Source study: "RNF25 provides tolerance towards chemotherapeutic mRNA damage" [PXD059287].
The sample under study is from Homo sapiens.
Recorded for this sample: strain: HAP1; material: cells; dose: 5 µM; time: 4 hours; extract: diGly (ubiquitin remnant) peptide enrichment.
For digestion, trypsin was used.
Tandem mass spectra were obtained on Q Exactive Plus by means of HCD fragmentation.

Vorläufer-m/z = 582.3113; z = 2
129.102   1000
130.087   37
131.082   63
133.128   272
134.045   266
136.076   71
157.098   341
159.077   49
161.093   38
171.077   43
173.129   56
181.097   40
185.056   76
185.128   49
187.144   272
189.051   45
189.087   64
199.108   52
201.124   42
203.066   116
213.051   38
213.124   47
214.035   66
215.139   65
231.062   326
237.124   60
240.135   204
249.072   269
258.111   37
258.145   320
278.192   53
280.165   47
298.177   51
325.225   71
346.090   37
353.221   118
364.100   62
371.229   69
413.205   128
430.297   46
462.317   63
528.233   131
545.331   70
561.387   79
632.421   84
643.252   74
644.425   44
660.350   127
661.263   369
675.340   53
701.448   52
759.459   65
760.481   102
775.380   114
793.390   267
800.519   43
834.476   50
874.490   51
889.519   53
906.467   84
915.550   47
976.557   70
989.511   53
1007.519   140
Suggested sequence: GVTIK[Label:2H(4)]PTVDDD
Estimated probability: 99%
PTMs: a SILAC label on K5 | Precursor mass error: +5.2 ppm | Explained intensity: 70% | Bond coverage: 8 of 10 | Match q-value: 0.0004 | Residues the ladder does not order: G1-V2, P6-T7
Interpreted peaks:
129.102   1000 = a2
130.087   37 = unknown
131.082   63 = unknown
133.128   272 = unknown
134.045   266 = y1
136.076   71 = unknown
157.098   341 = b2
159.077   49 = unknown
161.093   38 = unknown
171.077   43 = unknown
173.129   56 = int. VT-CO
181.097   40 = int. PT-H2O
185.056   76 = unknown
185.128   49 = unknown
187.144   272 = int. TI-CO
189.051   45 = unknown
189.087   64 = unknown
199.108   52 = int. PT
201.124   42 = int. VT
203.066   116 = unknown
213.051   38 = unknown
213.124   47 = unknown
214.035   66 = unknown
215.139   65 = int. TI
231.062   326 = y2-H2O
237.124   60 = unknown
240.135   204 = b3-H2O
249.072   269 = y2
258.111   37 = unknown
258.145   320 = b3
278.192   53 = unknown
280.165   47 = int. PTV-H2O
298.177   51 = int. PTV
325.225   71 = unknown
346.090   37 = y3-H2O
353.221   118 = b4-H2O
364.100   62 = y3
371.229   69 = b4
413.205   128 = int. PTVD
430.297   46 = int. K[Label:2H(4)]PTV
462.317   63 = unknown
528.233   131 = int. PTVDD
545.331   70 = unknown
561.387   79 = unknown
632.421   84 = unknown
643.252   74 = y6-H2O
644.425   44 = unknown
660.350   127 = unknown
661.263   369 = y6
675.340   53 = unknown
701.448   52 = b7
759.459   65 = unknown
760.481   102 = unknown
775.380   114 = y7-H2O
793.390   267 = y7
800.519   43 = b8
834.476   50 = unknown
874.490   51 = unknown
889.519   53 = unknown
906.467   84 = y8
915.550   47 = b9
976.557   70 = unknown
989.511   53 = y9-H2O
1007.519   140 = y9